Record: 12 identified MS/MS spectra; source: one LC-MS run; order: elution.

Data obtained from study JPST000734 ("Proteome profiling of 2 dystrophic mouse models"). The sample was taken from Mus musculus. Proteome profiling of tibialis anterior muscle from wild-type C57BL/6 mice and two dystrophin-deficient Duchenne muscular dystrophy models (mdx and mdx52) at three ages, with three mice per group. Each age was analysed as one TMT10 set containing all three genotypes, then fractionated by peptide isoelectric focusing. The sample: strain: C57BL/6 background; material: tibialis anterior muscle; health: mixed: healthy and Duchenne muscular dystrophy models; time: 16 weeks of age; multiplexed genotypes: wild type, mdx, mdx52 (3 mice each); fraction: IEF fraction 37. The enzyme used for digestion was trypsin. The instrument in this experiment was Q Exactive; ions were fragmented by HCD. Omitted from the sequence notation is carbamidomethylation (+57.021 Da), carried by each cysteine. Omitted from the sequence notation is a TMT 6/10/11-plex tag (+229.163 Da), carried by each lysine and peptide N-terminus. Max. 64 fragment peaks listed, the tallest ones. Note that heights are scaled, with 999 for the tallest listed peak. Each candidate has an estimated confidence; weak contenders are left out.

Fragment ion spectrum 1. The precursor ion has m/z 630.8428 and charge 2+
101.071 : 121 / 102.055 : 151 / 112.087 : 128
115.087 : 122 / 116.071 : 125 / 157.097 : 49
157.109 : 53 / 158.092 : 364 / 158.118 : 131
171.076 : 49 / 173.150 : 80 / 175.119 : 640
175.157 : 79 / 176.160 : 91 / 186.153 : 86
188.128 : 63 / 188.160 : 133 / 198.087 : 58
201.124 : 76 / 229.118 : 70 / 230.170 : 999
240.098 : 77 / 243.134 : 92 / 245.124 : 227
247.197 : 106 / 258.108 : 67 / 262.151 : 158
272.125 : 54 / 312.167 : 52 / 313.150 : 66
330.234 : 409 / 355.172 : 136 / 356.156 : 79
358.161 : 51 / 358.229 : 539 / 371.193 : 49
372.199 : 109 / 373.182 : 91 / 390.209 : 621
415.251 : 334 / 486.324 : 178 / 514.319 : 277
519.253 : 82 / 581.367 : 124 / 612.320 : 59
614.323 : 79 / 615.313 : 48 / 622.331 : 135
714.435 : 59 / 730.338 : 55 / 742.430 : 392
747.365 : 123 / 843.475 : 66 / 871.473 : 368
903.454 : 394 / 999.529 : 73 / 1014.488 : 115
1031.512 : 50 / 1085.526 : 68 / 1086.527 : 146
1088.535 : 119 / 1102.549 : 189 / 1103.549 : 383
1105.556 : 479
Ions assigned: imm Q at 101.071, imm E at 102.055, imm R-NH3 at 112.087, int. GV at 157.097, y1-H2O at 157.109, y1-NH3 at 158.092, y1 at 175.119, int. DL-CO at 201.124, int. DL at 229.118, whole tag at 230.170, int. EQ-H2O at 240.098, int. LE at 243.134, y2-NH3 at 245.124, int. EQ at 258.108, y2 at 262.151, int. GVD at 272.125, a1 at 330.234, int. DLE at 358.161, b1 at 358.229, int. LEQ at 371.193, y3-H2O at 372.199, y3-NH3 at 373.182, y3 at 390.209, b2 at 415.251, a3 at 486.324, b3 at 514.319, y4 at 519.253, b4-NH3 at 612.320, y5-H2O at 614.323, y5-NH3 at 615.313, prec-NH3^2+ at 622.331, a5 at 714.435, y6-NH3 at 730.338, b5 at 742.430, y6 at 747.365, a6 at 843.475, b6 at 871.473, y8 at 903.454, b7 at 999.529
Proposed sequence: QGVDLEQSR (prob. 99%)
Protein: Protein phosphatase 1 regulatory subunit 12B (Ppp1r12b, Q8BG95)
Protein positions: 180-188

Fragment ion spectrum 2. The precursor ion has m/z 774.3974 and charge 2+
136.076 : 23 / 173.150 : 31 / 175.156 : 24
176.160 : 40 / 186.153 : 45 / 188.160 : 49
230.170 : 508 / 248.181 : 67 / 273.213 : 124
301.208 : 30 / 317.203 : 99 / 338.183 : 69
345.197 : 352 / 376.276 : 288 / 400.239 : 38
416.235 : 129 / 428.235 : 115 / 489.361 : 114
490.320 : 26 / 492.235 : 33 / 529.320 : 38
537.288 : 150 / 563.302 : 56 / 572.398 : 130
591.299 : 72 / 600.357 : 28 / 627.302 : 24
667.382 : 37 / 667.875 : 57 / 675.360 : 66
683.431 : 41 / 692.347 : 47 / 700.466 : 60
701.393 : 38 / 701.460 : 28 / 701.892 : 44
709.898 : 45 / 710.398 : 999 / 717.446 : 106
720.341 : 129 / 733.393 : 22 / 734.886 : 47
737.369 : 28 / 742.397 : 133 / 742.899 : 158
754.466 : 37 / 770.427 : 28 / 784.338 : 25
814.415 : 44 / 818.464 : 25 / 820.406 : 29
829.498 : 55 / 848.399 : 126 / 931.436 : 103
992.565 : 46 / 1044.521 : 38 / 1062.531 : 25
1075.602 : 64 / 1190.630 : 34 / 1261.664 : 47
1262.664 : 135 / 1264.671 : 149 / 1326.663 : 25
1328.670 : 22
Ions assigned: imm Y at 136.076, whole tag at 230.170, a1 at 317.203, b1 at 345.197, y1 at 376.276, b2-CH4SO at 428.235, y2 at 489.361, b2 at 492.235, y3-CH4SO at 572.398, b3-CH4SO at 591.299, a3 at 627.302, b4-CH4SO at 720.341, prec-CH4SO^2+ at 742.397, prec-CH4SO^2+ isotope at 742.899, b4 at 784.338, y5-CH4SO at 829.498, b5-CH4SO at 848.399, y6-CH4SO at 992.565
Proposed sequence: DM(ox)YEQM(ox)LK (prob. 98%)
Protein: Acetyl-CoA carboxylase 2 (Acacb, E9Q4Z2)
Protein positions: 2156-2163

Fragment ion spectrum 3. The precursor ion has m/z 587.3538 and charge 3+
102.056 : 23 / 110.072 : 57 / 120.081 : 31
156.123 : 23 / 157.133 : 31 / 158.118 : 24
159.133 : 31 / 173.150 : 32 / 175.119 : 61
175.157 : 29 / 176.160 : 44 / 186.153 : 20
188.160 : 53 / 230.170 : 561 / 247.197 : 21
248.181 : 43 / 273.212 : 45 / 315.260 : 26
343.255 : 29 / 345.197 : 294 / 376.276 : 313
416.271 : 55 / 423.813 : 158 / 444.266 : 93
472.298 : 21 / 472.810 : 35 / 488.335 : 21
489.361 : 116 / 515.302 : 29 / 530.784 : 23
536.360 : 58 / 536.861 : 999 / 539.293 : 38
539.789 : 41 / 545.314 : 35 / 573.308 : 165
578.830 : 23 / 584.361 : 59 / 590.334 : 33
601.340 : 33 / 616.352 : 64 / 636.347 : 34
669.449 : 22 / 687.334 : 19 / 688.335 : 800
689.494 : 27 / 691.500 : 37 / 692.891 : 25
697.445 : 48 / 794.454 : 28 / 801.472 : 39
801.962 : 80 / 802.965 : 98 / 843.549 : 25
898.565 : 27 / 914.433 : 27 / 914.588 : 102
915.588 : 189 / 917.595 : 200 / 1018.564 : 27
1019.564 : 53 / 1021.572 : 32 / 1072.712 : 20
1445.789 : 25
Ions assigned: imm E at 102.056, whole tag at 230.170, b1 at 345.197, y1 at 376.276, a2 at 416.271, y3^2+ at 423.813, b2 at 444.266, y4^2+ at 488.335, y2 at 489.361, y5^2+ at 536.861, a3 at 545.314, b3 at 573.308, int. PEK at 584.361, b7^2+ at 636.347, b4 at 688.335, b8^2+ at 692.891, int. PEKI at 697.445, b6 at 914.433, y5 at 1072.712
Proposed sequence: DVEDPEKIK (prob. 99%)
Protein: Electron transfer flavoprotein regulatory factor 1 (Etfrf1, Q91V16)
Protein positions: 43-51

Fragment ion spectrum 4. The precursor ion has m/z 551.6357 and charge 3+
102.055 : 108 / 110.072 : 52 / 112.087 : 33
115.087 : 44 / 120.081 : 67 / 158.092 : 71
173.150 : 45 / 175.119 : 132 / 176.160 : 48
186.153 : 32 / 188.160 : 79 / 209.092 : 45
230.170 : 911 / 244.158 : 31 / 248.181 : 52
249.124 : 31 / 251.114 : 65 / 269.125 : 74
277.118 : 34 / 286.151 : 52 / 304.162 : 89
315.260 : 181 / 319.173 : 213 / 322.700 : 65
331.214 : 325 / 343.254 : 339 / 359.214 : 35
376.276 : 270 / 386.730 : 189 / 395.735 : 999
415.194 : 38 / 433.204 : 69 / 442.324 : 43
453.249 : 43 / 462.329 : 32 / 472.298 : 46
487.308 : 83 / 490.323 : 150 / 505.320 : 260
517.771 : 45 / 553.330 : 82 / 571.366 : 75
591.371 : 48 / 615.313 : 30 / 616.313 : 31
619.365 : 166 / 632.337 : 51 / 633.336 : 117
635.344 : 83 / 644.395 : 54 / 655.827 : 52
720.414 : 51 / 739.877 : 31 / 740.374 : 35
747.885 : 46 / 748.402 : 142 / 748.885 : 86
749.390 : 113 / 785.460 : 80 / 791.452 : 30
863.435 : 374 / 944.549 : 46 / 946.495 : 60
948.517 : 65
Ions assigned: imm E at 102.055, imm R-NH3 at 112.087, imm F at 120.081, whole tag at 230.170, y2-H2O^2+ at 244.158, int. FE-CO at 249.124, int. FE at 277.118, int. ER at 286.151, a1 at 315.260, y3-NH3^2+ at 322.700, y3^2+ at 331.214, b1 at 343.254, y1 at 376.276, y4-H2O^2+ at 386.730, y4^2+ at 395.735, int. ERE at 415.194, y5^2+ at 453.249, a2 at 462.329, y2-H2O at 487.308, b2 at 490.323, y2 at 505.320, y6^2+ at 517.771, a3 at 591.371, b3 at 619.365, y3-NH3 at 644.395, y8^2+ at 655.827, a4 at 720.414, b4 at 748.402, b5 at 863.435
Proposed sequence: LFEEDEREK (prob. 99%)
Protein: PALM2-AKAP2 fusion protein (Pakap, O54931)
Protein positions: 389-397

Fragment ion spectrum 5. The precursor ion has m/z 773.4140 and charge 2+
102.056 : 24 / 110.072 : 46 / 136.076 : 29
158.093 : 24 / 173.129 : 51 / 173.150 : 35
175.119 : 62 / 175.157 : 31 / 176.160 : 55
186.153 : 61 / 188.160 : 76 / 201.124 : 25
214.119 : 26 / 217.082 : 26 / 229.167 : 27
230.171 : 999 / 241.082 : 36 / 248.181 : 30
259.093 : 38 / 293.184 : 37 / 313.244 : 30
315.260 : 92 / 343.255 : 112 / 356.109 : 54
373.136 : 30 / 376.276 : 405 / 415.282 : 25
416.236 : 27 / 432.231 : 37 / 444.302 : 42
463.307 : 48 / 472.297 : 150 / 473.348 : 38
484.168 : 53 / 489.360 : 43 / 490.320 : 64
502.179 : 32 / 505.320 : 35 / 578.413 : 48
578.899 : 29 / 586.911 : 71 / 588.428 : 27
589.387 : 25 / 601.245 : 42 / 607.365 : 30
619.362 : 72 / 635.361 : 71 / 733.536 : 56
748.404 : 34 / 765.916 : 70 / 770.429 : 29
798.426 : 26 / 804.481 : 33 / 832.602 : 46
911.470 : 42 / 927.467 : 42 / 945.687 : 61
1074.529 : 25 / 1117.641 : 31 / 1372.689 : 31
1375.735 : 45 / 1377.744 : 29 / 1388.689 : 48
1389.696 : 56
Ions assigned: imm E at 102.056, imm Y at 136.076, whole tag at 230.171, a1 at 315.260, b1 at 343.255, int. ENE at 373.136, y1 at 376.276, a2 at 444.302, b2 at 472.297, y2 at 505.320, a3 at 607.365, y3 at 619.362, b3 at 635.361, y4 at 748.404, a4 at 770.429, b4 at 798.426, y5 at 911.470, b5 at 927.467, y6 at 1074.529
Proposed sequence: LEYYENEK (prob. 99%)
Protein: Insulin receptor substrate 1 (Irs1, P35569)
Protein positions: 44-51

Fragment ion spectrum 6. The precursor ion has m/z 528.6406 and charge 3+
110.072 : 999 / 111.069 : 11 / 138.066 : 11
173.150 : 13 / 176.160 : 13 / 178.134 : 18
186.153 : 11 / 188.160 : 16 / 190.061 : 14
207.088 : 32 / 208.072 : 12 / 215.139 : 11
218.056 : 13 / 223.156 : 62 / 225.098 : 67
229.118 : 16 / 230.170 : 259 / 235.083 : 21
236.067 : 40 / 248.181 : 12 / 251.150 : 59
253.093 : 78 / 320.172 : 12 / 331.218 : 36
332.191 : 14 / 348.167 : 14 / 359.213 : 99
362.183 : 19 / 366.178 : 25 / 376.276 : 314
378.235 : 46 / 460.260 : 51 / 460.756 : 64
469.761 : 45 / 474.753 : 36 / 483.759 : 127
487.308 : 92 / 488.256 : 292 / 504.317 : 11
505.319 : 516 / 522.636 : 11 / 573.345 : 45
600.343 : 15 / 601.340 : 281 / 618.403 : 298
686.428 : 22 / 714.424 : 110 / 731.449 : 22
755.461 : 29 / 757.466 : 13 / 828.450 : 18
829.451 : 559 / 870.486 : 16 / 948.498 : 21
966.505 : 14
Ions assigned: imm H at 110.072, int. HL-CO at 223.156, int. DH-CO at 225.098, int. LD at 229.118, whole tag at 230.170, int. HL at 251.150, int. DH at 253.093, a1 at 331.218, b1 at 359.213, int. LDH at 366.178, y1 at 376.276, y4^2+ at 378.235, a2 at 460.260, b6-H2O^2+ at 474.753, b6^2+ at 483.759, y2-H2O at 487.308, b2 at 488.256, y2 at 505.319, prec-H2O^3+ at 522.636, a3 at 573.345, b3 at 601.340, y3 at 618.403, a4 at 686.428, b4 at 714.424, y4 at 755.461, b5 at 829.451, y5 at 870.486, b6-H2O at 948.498, b6 at 966.505
Proposed sequence: EELLDHLEK (prob. 99%)
Protein: Tropomodulin-1 (Tmod1, P49813)
Protein positions: 65-73

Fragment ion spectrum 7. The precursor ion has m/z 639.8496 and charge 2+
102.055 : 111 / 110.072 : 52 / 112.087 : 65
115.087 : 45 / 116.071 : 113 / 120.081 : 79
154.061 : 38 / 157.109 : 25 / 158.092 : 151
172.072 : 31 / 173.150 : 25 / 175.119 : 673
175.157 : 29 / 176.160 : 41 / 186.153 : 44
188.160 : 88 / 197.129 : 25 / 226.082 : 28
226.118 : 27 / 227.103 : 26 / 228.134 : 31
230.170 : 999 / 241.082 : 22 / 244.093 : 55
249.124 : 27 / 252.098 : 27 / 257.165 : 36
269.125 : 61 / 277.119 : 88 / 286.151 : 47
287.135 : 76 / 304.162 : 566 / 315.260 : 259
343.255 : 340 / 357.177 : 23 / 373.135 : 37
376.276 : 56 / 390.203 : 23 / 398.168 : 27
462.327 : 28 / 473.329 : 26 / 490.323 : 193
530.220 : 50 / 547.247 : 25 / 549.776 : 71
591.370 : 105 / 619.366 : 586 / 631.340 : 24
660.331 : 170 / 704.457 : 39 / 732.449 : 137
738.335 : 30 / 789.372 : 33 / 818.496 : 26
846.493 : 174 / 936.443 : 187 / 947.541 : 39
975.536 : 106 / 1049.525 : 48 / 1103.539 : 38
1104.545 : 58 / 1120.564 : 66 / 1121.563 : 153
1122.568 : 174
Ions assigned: imm E at 102.055, imm R-NH3 at 112.087, imm F at 120.081, y1-H2O at 157.109, y1-NH3 at 158.092, y1 at 175.119, int. NE-H2O at 226.082, int. IN at 228.134, whole tag at 230.170, int. NE at 244.093, int. FE-CO at 249.124, int. FE at 277.119, y2-H2O at 286.151, y2-NH3 at 287.135, y2 at 304.162, a1 at 315.260, b1 at 343.255, int. EIN at 357.177, int. NEE at 373.135, int. FEI at 390.203, a2 at 462.327, b2 at 490.323, y4-NH3 at 530.220, y4 at 547.247, a3 at 591.370, b3 at 619.366, prec-NH3^2+ at 631.340, y5 at 660.331, a4 at 704.457, b4 at 732.449, y6 at 789.372, a5 at 818.496, b5 at 846.493, y7 at 936.443, a6 at 947.541, b6 at 975.536
Proposed sequence: IFEINEER (prob. 99%)
Protein: Melanoma inhibitory activity protein 2 (Mia2, Q91ZV0)
Protein positions: 793-800

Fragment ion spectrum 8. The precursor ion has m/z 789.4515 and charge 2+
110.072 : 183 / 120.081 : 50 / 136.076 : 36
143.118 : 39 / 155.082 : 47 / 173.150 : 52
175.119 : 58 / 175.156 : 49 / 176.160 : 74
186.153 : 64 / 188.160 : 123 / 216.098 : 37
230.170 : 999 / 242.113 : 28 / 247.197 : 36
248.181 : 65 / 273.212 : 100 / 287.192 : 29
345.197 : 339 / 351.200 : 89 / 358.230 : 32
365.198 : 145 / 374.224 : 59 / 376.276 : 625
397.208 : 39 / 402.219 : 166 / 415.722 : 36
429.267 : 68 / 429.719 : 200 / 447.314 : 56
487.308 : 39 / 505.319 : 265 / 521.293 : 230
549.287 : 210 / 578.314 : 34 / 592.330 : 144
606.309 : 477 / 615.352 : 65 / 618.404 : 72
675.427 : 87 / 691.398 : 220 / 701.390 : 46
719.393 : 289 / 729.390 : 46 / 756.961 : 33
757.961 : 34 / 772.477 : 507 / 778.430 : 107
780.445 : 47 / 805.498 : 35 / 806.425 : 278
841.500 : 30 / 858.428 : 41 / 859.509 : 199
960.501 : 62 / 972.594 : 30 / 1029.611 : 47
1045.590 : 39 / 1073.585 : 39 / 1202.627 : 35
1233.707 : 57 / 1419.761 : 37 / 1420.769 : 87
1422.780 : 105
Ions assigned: imm F at 120.081, int. PG at 155.082, whole tag at 230.170, int. SPG at 242.113, b1 at 345.197, a2 at 374.224, y1 at 376.276, int. PGIE at 397.208, b2 at 402.219, y2-H2O at 487.308, y2 at 505.319, a3 at 521.293, b3 at 549.287, a4 at 578.314, b4 at 606.309, y3 at 618.404, y4 at 675.427, a5 at 691.398, b5 at 719.393, y5 at 772.477, a6 at 778.430, prec-H2O^2+ at 780.445, b6 at 806.425, y6-H2O at 841.500, y6 at 859.509, b8 at 960.501, y7 at 972.594, y8 at 1029.611, a9 at 1045.590, b9 at 1073.585, b10 at 1202.627, y10 at 1233.707
Proposed sequence: DGFGLSPGIEK (prob. 99%)
Protein: A-kinase anchor protein 9 (Akap9, Q70FJ1)
Protein positions: 3689-3699

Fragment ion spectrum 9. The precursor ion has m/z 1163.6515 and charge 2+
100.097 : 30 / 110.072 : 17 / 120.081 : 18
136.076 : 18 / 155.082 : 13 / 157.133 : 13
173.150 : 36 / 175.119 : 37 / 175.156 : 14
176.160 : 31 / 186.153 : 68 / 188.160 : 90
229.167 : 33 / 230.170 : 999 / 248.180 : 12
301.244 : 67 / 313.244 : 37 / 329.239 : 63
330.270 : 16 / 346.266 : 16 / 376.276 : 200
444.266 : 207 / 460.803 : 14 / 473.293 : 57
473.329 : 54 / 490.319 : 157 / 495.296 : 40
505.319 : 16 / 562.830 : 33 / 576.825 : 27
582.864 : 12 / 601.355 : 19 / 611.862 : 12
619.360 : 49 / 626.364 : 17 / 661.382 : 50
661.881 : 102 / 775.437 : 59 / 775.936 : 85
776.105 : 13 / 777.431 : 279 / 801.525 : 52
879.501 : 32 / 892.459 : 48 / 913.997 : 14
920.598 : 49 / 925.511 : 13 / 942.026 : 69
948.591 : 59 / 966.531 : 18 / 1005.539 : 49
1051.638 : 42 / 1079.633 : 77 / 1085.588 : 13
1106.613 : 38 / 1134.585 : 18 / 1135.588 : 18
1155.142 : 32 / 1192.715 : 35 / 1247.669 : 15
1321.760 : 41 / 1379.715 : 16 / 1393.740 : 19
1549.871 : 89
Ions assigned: imm F at 120.081, whole tag at 230.170, a1 at 301.244, b1 at 329.239, y1 at 376.276, b2 at 444.266, y2-NH3 at 473.293, y2 at 490.319, y3-H2O at 601.355, y3 at 619.360, b7^2+ at 661.382, b9^2+ at 775.437, b9^2+ isotope at 775.936, y5 at 777.431, b3 at 801.525, y6 at 892.459, a4 at 920.598, y12^2+ at 942.026, b4 at 948.591, y7 at 1005.539, a5 at 1051.638, b5 at 1079.633, y8 at 1134.585, y8 isotope at 1135.588, prec-NH3^2+ at 1155.142, b6 at 1192.715, y9 at 1247.669, b7 at 1321.760, b9 at 1549.871
Proposed sequence: VDKFMIELDGTENK (prob. 99%)
Protein: Beta-enolase (Eno3, P21550)
Protein positions: 90-103

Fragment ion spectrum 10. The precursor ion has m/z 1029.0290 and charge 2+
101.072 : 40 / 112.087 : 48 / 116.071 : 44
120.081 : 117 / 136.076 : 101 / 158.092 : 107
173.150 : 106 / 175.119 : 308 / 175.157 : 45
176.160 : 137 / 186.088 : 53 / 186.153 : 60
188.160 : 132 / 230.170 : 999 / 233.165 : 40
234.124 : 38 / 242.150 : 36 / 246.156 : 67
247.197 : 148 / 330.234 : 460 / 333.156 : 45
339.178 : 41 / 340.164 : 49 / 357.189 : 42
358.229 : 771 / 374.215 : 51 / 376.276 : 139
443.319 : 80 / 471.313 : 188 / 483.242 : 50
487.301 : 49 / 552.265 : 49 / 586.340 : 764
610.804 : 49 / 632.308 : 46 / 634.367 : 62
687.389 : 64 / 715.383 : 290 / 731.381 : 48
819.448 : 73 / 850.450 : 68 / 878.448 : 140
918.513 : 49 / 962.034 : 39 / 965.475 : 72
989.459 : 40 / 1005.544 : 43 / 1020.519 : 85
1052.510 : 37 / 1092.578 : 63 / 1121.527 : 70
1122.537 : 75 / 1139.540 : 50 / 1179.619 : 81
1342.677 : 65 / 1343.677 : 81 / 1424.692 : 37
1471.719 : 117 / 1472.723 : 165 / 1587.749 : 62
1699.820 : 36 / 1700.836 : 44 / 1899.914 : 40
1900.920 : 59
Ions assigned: imm Q at 101.072, imm R-NH3 at 112.087, imm F at 120.081, imm Y at 136.076, y1-NH3 at 158.092, y1 at 175.119, int. AN at 186.088, whole tag at 230.170, int. LQ at 242.150, y2 at 246.156, a1 at 330.234, int. ANF at 333.156, y3-NH3 at 357.189, b1 at 358.229, y3 at 374.215, a2 at 443.319, b2 at 471.313, y4 at 487.301, b3 at 586.340, y5 at 634.367, a4 at 687.389, b4 at 715.383, y6-NH3 at 731.381, y7 at 819.448, a5 at 850.450, b5 at 878.448, y8 at 918.513, b6 at 965.475, y9 at 1005.544, prec-NH3^2+ at 1020.519, b7 at 1052.510, y10 at 1092.578, b8-H2O at 1121.527, b8-H2O isotope at 1122.537, b8 at 1139.540, y11 at 1179.619, y12 at 1342.677, y12 isotope at 1343.677, y13 at 1471.719, y13 isotope at 1472.723, y15 at 1699.820, y15 isotope at 1700.836
Proposed sequence: QLDEYSSSVANFLQAR (prob. 99%)
Protein: Long-chain fatty acid transport protein 4 (Slc27a4, Q91VE0)
Protein positions: 106-121

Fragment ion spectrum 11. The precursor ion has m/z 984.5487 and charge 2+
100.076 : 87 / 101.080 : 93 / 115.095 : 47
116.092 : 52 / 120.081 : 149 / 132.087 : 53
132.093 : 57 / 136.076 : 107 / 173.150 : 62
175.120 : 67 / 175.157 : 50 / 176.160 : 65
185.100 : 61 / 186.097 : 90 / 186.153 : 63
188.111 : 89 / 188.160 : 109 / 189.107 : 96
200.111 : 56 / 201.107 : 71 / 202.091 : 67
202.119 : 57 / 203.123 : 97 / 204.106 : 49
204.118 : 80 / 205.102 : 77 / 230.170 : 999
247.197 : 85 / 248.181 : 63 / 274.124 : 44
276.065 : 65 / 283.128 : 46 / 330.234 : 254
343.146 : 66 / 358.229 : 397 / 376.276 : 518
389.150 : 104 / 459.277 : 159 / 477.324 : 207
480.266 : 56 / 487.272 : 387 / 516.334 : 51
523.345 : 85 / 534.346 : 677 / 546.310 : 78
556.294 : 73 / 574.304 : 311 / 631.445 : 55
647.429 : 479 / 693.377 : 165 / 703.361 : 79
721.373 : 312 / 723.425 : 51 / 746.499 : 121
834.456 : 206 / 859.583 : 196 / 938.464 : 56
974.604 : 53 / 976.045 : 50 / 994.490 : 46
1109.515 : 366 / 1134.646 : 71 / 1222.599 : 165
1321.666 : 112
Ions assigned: imm F at 120.081, whole tag at 230.170, int. LC at 274.124, int. CD at 276.065, a1 at 330.234, b1 at 358.229, y1 at 376.276, int. LCD at 389.150, a2 at 459.277, y2 at 477.324, b2 at 487.272, y3-H2O at 516.334, y3 at 534.346, a3 at 546.310, b3-H2O at 556.294, b3 at 574.304, y4 at 647.429, a4 at 693.377, b4-H2O at 703.361, b4 at 721.373, y5 at 746.499, b5 at 834.456, y6 at 859.583, y7 at 974.604, b6 at 994.490, b7 at 1109.515, y8 at 1134.646, b8 at 1222.599, b9 at 1321.666
Proposed sequence: QESFLCDLVIGTK (prob. 99%)
Protein: Kelch-like protein 31 (Klhl31, Q8BWA5)
Protein positions: 68-80

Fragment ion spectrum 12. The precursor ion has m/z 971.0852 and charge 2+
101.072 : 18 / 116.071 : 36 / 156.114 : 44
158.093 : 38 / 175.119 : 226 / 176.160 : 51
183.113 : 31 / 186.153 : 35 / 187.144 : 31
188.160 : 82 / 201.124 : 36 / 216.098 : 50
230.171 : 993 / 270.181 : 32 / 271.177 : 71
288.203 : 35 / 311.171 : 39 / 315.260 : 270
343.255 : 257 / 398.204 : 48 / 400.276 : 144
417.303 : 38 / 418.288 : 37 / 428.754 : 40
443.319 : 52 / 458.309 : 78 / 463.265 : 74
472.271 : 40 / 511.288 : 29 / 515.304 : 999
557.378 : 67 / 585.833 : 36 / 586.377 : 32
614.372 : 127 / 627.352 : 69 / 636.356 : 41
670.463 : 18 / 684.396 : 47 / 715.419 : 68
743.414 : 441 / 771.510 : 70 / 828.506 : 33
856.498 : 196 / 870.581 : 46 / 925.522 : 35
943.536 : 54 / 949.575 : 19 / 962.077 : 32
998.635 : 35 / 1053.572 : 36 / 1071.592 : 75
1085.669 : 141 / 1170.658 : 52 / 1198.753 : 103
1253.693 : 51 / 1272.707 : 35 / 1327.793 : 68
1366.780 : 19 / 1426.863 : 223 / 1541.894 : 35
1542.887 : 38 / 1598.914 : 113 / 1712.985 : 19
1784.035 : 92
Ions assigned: imm Q at 101.072, y1-NH3 at 158.093, y1 at 175.119, int. IS-H2O at 183.113, int. IS at 201.124, int. SQ at 216.098, whole tag at 230.171, int. IVG at 270.181, y2-NH3 at 271.177, y2 at 288.203, a1 at 315.260, b1 at 343.255, b2 at 400.276, y4 at 458.309, b3 at 515.304, y5 at 557.378, a4 at 586.377, b4 at 614.372, y6 at 670.463, a5 at 715.419, b5 at 743.414, y7 at 771.510, a6 at 828.506, b6 at 856.498, y8 at 870.581, b7-H2O at 925.522, b7 at 943.536, prec-H2O^2+ at 962.077, y9 at 998.635, b8-H2O at 1053.572, b8 at 1071.592, y10 at 1085.669, b9 at 1170.658, y11 at 1198.753, b10-H2O at 1253.693, y12 at 1327.793, b11-H2O at 1366.780, y13 at 1426.863, y14 at 1541.894, y14 isotope at 1542.887, y15 at 1598.914
Proposed sequence: IGDVEISQVTIVGIIR (prob. 99%)
Protein: Replication protein A 32 kDa subunit (Rpa2, Q62193)
Protein positions: 66-81